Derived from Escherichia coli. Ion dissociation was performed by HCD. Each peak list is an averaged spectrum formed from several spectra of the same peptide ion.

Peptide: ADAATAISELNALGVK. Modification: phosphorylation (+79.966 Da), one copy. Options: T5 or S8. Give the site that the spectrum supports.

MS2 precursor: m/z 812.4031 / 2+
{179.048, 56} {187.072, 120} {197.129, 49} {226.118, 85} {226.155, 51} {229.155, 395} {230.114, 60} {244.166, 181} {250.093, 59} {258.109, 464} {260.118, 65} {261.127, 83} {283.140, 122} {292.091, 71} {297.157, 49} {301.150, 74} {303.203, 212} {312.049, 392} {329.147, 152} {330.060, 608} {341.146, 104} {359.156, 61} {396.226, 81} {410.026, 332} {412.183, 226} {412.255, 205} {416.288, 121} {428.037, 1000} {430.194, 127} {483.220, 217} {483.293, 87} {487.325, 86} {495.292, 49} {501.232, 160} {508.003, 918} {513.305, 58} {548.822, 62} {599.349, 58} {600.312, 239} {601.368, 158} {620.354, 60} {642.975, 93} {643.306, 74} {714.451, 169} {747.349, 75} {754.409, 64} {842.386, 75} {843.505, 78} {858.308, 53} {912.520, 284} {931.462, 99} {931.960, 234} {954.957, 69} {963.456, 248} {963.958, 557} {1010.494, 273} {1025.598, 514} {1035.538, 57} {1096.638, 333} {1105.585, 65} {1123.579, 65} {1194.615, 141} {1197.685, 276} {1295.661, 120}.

b6 at 501.232, y9 at 1010.494 and y11 at 1194.615: consistent with S8, not with T5. S8 carries the modification: ADAATAIS(ph)ELNALGVK.

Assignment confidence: firm, 99%
Peak assignments: b2 at 187.07, y2-17 at 229.16, a3 at 230.11, b3 at 258.11, a4 at 301.15, y3 at 303.20, b4 at 329.15, internal-DAAT at 359.16, b5-18 at 412.18, internal-LNAL at 412.26, y4 at 416.29, b5 at 430.19, b6-18 at 483.22, y5 at 487.33, b6 at 501.23, y10-98^2 at 513.31, y11-98^2 at 548.82, y12-98^2 at 599.35, y6 at 601.37, y7 at 714.45, y9-98 at 912.52, y9 at 1010.49, y10-98 at 1025.60, y11-98 at 1096.64, y10 at 1123.58, y11 at 1194.62, y12-98 at 1197.69, y12 at 1295.66